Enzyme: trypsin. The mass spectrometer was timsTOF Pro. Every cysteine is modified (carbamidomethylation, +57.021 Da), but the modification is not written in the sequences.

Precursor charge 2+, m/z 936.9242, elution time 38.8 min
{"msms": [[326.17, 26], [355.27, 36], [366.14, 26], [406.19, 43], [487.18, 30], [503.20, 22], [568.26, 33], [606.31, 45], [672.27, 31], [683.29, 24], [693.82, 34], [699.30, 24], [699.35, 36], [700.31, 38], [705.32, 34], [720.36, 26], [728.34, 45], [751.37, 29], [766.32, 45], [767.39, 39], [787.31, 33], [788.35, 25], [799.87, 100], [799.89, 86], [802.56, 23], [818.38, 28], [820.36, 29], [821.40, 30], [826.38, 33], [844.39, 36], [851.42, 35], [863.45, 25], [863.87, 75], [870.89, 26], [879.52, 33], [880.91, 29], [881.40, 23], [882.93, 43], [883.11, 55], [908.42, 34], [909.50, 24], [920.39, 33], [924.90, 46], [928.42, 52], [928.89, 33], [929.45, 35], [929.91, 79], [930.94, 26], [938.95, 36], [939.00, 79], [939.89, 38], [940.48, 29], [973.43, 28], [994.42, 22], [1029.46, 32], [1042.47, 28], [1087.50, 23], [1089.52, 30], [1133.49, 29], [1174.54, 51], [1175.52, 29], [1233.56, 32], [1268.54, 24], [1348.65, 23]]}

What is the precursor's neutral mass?
Neutral mass: 1871.834 Da; formula: (m/z − 1.00728) × 2.

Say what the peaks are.
406.19 [y4]; 606.31 [y6]; 766.32 [y7]; 1087.50 [y10]; 1174.54 [y11]; 751.37 [y14++]; 799.89 [y15++]; 699.30 [b6]; 994.42 [b9]; 820.36 [b15++]; 863.87 [b16++]; 870.89 [y16-H2O++]; 1089.52 [b10-H2O]; 928.42 [precursor-NH3++]; 326.17 [internal-PLD]

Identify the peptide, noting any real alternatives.
NCPLDVSHAICSIGDSK
Est. probability: 0.99

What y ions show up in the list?
y4, y6, y7, y10, y11, y14 and y15.